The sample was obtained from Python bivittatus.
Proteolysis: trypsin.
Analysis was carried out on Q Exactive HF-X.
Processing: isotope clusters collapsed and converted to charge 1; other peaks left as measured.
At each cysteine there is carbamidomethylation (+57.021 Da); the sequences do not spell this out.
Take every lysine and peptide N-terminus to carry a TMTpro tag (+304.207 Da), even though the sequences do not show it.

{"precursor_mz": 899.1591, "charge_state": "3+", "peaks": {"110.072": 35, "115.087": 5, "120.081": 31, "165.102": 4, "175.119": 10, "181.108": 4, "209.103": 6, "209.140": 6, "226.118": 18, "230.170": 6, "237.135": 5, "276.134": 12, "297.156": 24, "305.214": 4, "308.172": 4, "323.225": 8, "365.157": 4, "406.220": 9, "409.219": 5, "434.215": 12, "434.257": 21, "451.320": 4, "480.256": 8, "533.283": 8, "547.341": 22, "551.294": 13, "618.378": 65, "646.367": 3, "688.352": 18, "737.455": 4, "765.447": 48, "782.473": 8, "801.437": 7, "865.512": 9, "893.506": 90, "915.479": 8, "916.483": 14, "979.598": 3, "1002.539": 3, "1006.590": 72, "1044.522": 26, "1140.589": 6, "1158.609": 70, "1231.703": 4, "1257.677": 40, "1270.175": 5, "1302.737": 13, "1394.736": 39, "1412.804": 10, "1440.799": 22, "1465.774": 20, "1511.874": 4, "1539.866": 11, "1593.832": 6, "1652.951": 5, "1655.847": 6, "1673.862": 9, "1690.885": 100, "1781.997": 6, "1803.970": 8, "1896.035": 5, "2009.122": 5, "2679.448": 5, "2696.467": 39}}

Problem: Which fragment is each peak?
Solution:
- y1 +R, 175.119
- y3 +AY, 409.219
- y4 +A, 480.256
- y5 +A, 551.294
- y6 +H, 688.352
- y7 +L, 801.437
- y8 +N, 915.479
- y9 +E, 1044.522
- b1 +E, 434.257
- b2 +I, 547.341
- b3 +A, 618.378
- b4 +F, 765.447
- b5 +Q, 893.506
- b6 +I, 1006.590
- b8 +PQ, 1231.703
- b9 +A, 1302.737
- y10-NH3, 1140.589
- a4, 737.455
- a5, 865.512
- internal AH-CO, 181.108
- internal AH, 209.103
- internal HV-CO, 209.140
- internal PQ, 226.118
- internal HV, 237.135
- internal FQ, 276.134
- internal PQA, 297.156
- internal AHV, 308.172
- internal PQAH, 434.215
- internal PQAHV, 533.283
- internal PQAHVL, 646.367
- imm(H), 110.072
- imm(F), 120.081
- tag ion, 305.214

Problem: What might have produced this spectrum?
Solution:
#1 EIAFQIPQAHVLENLHAAAYR [99%]

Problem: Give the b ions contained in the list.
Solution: b1, b2, b3, b4, b5, b6, b8 and b9.

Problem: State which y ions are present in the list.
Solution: y1, y3, y4, y5, y6, y7, y8 and y9.

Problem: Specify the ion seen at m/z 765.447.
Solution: m/z 765.447 represents b4, namely the first 4 residues (EIAF), charge 1+.

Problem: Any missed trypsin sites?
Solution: There are none.